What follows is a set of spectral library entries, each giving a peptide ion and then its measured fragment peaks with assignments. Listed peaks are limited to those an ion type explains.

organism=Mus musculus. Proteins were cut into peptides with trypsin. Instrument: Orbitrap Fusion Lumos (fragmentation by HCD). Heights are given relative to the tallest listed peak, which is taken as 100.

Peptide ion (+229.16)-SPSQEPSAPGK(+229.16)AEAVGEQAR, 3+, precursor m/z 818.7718
230.170 ... 100 [tag ion]
317.202 ... 55 [b1]
849.464 ... 52 [y15^2+ isotope]
758.389 ... 48 [b5]
848.963 ... 46 [y15^2+]
721.904 ... 40 [y12^2+ isotope]
730.388 ... 37 [y7]
1441.794 ... 30 [y12]
289.208 ... 29 [a1]
629.346 ... 28 [b4]
721.401 ... 27 [y12^2+]
175.119 ... 27 [y1]
1697.920 ... 24 [y15 isotope]
930.463 ... 17 [y9]
501.287 ... 16 [b3]
1696.914 ... 16 [y15]
374.215 ... 14 [y3]
442.194 ... 12 [int(PSQE)]
942.472 ... 11 [b7]
483.277 ... 11 [b3-H2O]
813.101 ... 11 [precursor-NH3^3+]
313.151 ... 11 [int(PSQ)]
1013.509 ... 10 [b8]
863.466 ... 10 [b13^2+ isotope]
560.278 ... 10 [y5]
1069.561 ... 10 [y19^2+]
601.352 ... 10 [a4]
859.427 ... 10 [y8]
757.422 ... 9 [y13^2+ isotope]
185.092 ... 8 [int(PS)]
985.514 ... 8 [a8]
1344.740 ... 8 [y11]
157.097 ... 7 [int(VG)]
295.140 ... 7 [int(PSQ-H2O)]
756.921 ... 7 [y13^2+]
1599.859 ... 6 [y14]
783.456 ... 6 [int(PGK(+229.16)AEA)]
862.963 ... 6 [b13^2+]
258.108 ... 6 [int(QE)]
How sure: confident

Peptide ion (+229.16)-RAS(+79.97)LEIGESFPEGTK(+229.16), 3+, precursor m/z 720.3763
760.440 ... 100 [y5]
534.345 ... 62 [y3]
663.388 ... 42 [y4]
230.170 ... 42 [tag ion]
433.720 ... 33 [b5^2+]
376.276 ... 27 [y1]
384.732 ... 25 [b5-H3PO4^2+]
263.669 ... 25 [b3-H3PO4^2+]
577.822 ... 24 [b9-H3PO4^2+]
120.081 ... 23 [immonium F]
534.307 ... 20 [b8-H3PO4^2+]
380.724 ... 19 [y5^2+]
469.785 ... 17 [b7-H3PO4^2+]
320.211 ... 17 [b4-H3PO4^2+]
617.806 ... 15 [b9-H2O^2+]
199.108 ... 14 [int(PE-CO)]
768.456 ... 14 [b5-H3PO4]
227.103 ... 13 [int(PE)]
477.324 ... 13 [y2]
1067.604 ... 13 [b8-H3PO4]
1154.636 ... 12 [b9-H3PO4]
645.377 ... 12 [y4-H2O]
441.274 ... 11 [b6-H3PO4^2+]
490.263 ... 10 [b6^2+]
526.330 ... 9 [b3-H3PO4]
651.357 ... 7 [b10-H3PO4^2+]
583.295 ... 7 [b8^2+]
1180.604 ... 7 [y9]
639.414 ... 6 [b4-H3PO4]
518.773 ... 6 [b7^2+]
907.509 ... 6 [y6]
938.560 ... 6 [b7-H3PO4]
994.541 ... 5 [y7]
742.430 ... 5 [y5-H2O]
386.271 ... 5 [b1]
866.433 ... 5 [b5]
371.718 ... 4 [y5-H2O^2+]
How sure: confident

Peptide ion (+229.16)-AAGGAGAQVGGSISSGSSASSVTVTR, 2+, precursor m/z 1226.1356
230.170 ... 100 [tag ion]
813.443 ... 72 [b8]
301.208 ... 66 [b1]
1540.765 ... 51 [y17 isotope]
614.347 ... 47 [b6]
486.288 ... 46 [b4]
685.384 ... 41 [b7]
1539.763 ... 37 [y17]
273.213 ... 35 [a1]
557.325 ... 35 [b5]
372.245 ... 34 [b2]
175.119 ... 32 [y1]
912.511 ... 24 [b9]
429.266 ... 24 [b3]
529.330 ... 24 [a5]
657.390 ... 23 [a7]
1639.833 ... 18 [y18 isotope]
785.447 ... 18 [a8]
344.250 ... 17 [a2]
1638.835 ... 16 [y18]
1113.586 ... 15 [b12]
1217.632 ... 15 [precursor-NH3^2+]
969.532 ... 14 [b10]
1051.538 ... 14 [y11]
476.284 ... 10 [y4]
1483.744 ... 10 [y16 isotope]
276.167 ... 10 [y2]
1482.736 ... 9 [y16]
1767.893 ... 9 [y19 isotope]
1026.549 ... 8 [b11]
158.093 ... 8 [y1-NH3]
1139.579 ... 8 [y12 isotope]
1085.595 ... 7 [a12]
820.451 ... 7 [y8]
375.235 ... 7 [y3]
259.140 ... 7 [y2-NH3]
458.292 ... 6 [a4]
575.355 ... 6 [y5]
1138.568 ... 6 [y12]
994.514 ... 6 [y10]
1521.750 ... 5 [y17-H2O]
1766.888 ... 5 [y19]
How sure: confident

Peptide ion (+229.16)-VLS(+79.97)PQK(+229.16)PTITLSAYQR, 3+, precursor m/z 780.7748
230.170 ... 100 [tag ion]
748.117 ... 94 [precursor-H3PO4^3+]
1149.627 ... 91 [y10]
511.345 ... 57 [b3-H3PO4]
866.502 ... 57 [y13^2+]
329.239 ... 41 [b1]
547.361 ... 23 [b6-H3PO4^2+]
301.244 ... 22 [a1]
175.119 ... 22 [y1]
442.323 ... 19 [b2]
753.946 ... 16 [y11^2+]
556.366 ... 15 [int(K(+229.16)PT)]
838.442 ... 14 [y7]
957.555 ... 14 [y15-H3PO4^2+]
753.479 ... 13 [b10-H3PO4^2+]
901.013 ... 13 [y14-H3PO4^2+]
951.526 ... 12 [y8]
136.076 ... 11 [immonium Y]
853.536 ... 11 [b12-H3PO4^2+]
596.350 ... 9 [b6^2+]
737.395 ... 7 [y6]
624.311 ... 7 [y5]
1506.888 ... 7 [y11]
1131.616 ... 6 [y10-H2O]
646.411 ... 6 [b8-H3PO4^2+]
583.376 ... 6 [int(PQK(+229.16))]
736.458 ... 6 [b5-H3PO4]
702.955 ... 6 [b9-H3PO4^2+]
286.151 ... 6 [y2-NH3]
226.119 ... 5 [int(PQ)]
857.495 ... 5 [y13-H2O^2+]
How sure: confident

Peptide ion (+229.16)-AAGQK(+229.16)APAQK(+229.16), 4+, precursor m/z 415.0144
230.170 ... 100 [tag ion]
457.795 ... 67 [b5^2+]
376.276 ... 30 [y1]
504.335 ... 23 [y2]
429.266 ... 22 [b3]
493.314 ... 20 [b6^2+]
575.371 ... 16 [y3]
672.425 ... 16 [y4]
372.245 ... 15 [b2]
487.308 ... 13 [y2-NH3]
301.208 ... 11 [b1]
557.325 ... 9 [b4]
141.102 ... 6 [int(AP-CO)]
273.213 ... 5 [a1]
169.097 ... 4 [int(AP)]
529.330 ... 4 [a4]
486.324 ... 3 [y2-H2O]
344.250 ... 3 [a2]
558.345 ... 2 [y3-NH3]
429.303 ... 2 [int(K(+229.16)A)]
449.281 ... 2 [b5-NH3^2+]
336.716 ... 2 [y4^2+]
614.383 ... 2 [int(AGQK(+229.16))]
655.398 ... 2 [y4-NH3]
How sure: confident